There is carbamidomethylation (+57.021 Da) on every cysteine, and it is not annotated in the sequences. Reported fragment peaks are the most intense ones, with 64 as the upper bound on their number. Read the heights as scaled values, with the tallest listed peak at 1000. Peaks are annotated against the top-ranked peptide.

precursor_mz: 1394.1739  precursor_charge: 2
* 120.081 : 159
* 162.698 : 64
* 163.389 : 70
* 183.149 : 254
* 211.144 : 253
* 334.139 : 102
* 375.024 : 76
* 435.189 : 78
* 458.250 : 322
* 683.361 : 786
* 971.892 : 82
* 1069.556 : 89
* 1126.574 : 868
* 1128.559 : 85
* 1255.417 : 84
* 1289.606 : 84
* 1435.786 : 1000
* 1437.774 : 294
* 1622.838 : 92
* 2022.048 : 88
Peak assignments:
- y3 +PWR, 458.250
- y5 +PQ, 683.361
- y8 +WSL, 1069.556
- y9 +G, 1126.574
- y12 +PLV, 1435.786
- y19++, 1128.559
- b3 +FAD, 334.139
- b4 +T, 435.189
- PI-CO internal, 183.149
- PI internal, 211.144
- immonium F, 120.081
Hits:
1. FADTPIYNDEADPLVGWSLPQPWR (confidence 0.90)
PTMs: none
Chemical formula: C130H183N31O38
Calculated mass: 2786.3340 Da
Error: -0.3 ppm
Intensity explained: 81%
Backbone bonds with an ion: 8 of 23
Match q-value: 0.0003
From protein: Alpha-L-iduronidase (IDUA, P35475)
Organism: Homo sapiens
Observed mass: 2786.333 Da

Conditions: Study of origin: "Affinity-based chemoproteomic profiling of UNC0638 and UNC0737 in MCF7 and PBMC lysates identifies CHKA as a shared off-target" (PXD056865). Species: Homo sapiens. The sample: strain: MCF7; material: whole cell lysate; extract: affinity pull-down on immobilised UNC0965 (biotinylated UNC0638). Cleaved with trypsin. Mass spectrometer: Q Exactive. Note that fragments of known charge are reported as if singly charged.